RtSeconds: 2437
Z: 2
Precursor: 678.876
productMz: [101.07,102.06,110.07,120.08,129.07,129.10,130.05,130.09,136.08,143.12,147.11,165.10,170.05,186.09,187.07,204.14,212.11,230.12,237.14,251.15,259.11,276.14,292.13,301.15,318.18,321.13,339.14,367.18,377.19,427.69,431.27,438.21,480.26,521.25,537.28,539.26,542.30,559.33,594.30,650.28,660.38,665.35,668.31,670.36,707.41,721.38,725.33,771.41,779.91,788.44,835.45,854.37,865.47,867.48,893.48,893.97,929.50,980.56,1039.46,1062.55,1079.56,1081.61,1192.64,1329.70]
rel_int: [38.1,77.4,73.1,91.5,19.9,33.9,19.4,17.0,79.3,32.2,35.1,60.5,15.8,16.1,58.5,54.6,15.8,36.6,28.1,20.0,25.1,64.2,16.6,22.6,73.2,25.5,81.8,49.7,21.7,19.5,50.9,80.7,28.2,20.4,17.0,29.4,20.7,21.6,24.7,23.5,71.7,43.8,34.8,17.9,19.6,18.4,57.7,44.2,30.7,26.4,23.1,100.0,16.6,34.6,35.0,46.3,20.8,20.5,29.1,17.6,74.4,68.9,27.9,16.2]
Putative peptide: FQTLNDVHAAIK
Assignment confidence: 0.90
Elemental formula: C61H97N17O18 | Calculated mass: 1355.7197 Da | Matched intensity: 23% | Bond coverage: 4 of 11 | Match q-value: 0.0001 | Measured neutral mass: 1355.737 Da | Residues the ladder does not order: F1-Q2, N5-I11
Peak identities: imm. F (120.08); imm. H (110.07); y10 (1081.61); b2 (276.14); imm. Q (101.07); y1 (147.11); y8 (867.48); y1-H2O (129.10); y11-NH3 (1192.64); b2-NH3 (259.11); b3 (377.19); y9 (980.56); parent-NH3++ (670.36); y1-NH3 (130.09)
Likely co-fragmented peptide: NSHVTEGEAGGITQHIGAYQTQLNGK, charge 4, m/z 678.34; its peaks: y2 (204.14); y3 (318.18); b3 (339.14); y4 (431.27); b4 (438.21); y5 (559.33); y6 (660.38); b6 (668.31); b7 (725.33); y7 (788.44); b8 (854.37); b11 (1039.46); y10 (1079.56)

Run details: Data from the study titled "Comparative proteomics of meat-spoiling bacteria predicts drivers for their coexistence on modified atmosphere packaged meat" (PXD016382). Recorded for this sample: material: bacterial cells; medium: meat simulation medium; time: exponential growth phase. The peptides come from proteins digested with trypsin. Measured on Q Exactive HF-X (HCD).